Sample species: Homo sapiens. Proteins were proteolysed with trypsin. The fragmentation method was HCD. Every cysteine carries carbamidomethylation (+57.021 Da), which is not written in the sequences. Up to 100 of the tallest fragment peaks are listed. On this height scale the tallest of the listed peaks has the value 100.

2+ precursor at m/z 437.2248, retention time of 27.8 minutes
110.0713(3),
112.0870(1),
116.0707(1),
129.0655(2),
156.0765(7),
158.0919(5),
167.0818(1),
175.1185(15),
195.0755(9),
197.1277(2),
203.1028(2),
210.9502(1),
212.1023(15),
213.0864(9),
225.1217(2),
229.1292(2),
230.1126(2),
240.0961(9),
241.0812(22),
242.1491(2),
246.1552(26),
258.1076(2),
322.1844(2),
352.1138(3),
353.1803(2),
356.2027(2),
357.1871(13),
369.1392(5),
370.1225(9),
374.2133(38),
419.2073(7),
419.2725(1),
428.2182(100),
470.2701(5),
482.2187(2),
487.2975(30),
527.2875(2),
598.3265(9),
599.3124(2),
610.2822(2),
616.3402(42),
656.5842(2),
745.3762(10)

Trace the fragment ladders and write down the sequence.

Precursor m/z 437.2248 at 2+ works out to 872.435 Da neutral mass.

We read the y series from the C-terminus, starting from water plus a proton (19.018):
y1 175.1185: +156.1007 = R
y2 246.1552: +71.0367 = A
y3 374.2133: +128.0581 = Q
y4 487.2975: +113.0842 = L/I
y5 616.3402: +129.0427 = E
y6 745.3762: +129.0360 = E
Delta (MH+ - last y): 128.07 = Q

The peptide assignment is QEELQAR, for which the calculated mass is 872.435 Da. The steps do not tell L from I, so the letters chosen there are not shown by the ladders.

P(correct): 0.98
Assignments:
  175.1185 y1 +R
  246.1552 y2 +A
  374.2133 y3 +Q
  487.2975 y4 +L
  616.3402 y5 +E
  745.3762 y6 +E
  258.1076 b2 +QE
  158.0919 y1-NH3
  229.1292 y2-NH3
  356.2027 y3-H2O
  357.1871 y3-NH3
  470.2701 y4-NH3
  598.3265 y5-H2O
  599.3124 y5-NH3
  240.0961 b2-H2O
  241.0812 b2-NH3
  369.1392 b3-H2O
  370.1225 b3-NH3
  482.2187 b4-H2O
  610.2822 b5-H2O
  230.1126 a2
  428.2182 precursor-H2O 2+
  242.1491 internal LQ
  112.0870 R-NH3 immonium